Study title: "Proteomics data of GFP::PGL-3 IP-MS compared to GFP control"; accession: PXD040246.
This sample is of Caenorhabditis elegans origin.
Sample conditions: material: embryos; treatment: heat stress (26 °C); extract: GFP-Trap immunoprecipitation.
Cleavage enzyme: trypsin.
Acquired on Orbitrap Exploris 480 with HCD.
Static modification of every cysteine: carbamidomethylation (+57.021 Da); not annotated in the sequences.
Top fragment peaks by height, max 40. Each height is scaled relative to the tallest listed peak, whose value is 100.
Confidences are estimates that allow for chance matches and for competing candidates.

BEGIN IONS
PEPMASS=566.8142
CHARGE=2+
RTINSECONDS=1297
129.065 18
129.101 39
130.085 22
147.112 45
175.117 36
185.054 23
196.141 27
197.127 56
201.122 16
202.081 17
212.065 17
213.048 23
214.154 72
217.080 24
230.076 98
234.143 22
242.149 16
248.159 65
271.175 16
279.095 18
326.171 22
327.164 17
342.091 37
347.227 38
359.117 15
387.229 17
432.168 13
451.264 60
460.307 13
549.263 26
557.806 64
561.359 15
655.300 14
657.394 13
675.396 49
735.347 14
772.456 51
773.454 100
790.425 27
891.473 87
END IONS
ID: QITDNTIVTK
Certainty: high, 99%
Calculated monoisotopic mass: 1131.6136 Da
Precursor mass error: +0.3 ppm
Matched intensity: 56%
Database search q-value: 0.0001
Protein's organism: Caenorhabditis elegans
Measured neutral mass: 1131.614 Da
Order not shown by the fragments: Q1-I2
Identified fragments: y1+ (147.112) | y2+ (248.159) | y3+ (347.227) | y4+ (460.307) | y5+ (561.359) | y6+ (675.396) | y7+ (790.425) | y8+ (891.473) | b2+ (242.149) | y1-H2O+ (129.101) | y1-NH3+ (130.085) | y6-H2O+ (657.394) | b3-NH3+ (326.171) | b6-H2O+ (655.300) | a2+ (214.154) | p-H2O++ (557.806) | internal VT (201.122) | internal DN-CO (202.081) | internal TD (217.080) | internal DN (230.076) | internal TDNT (432.168)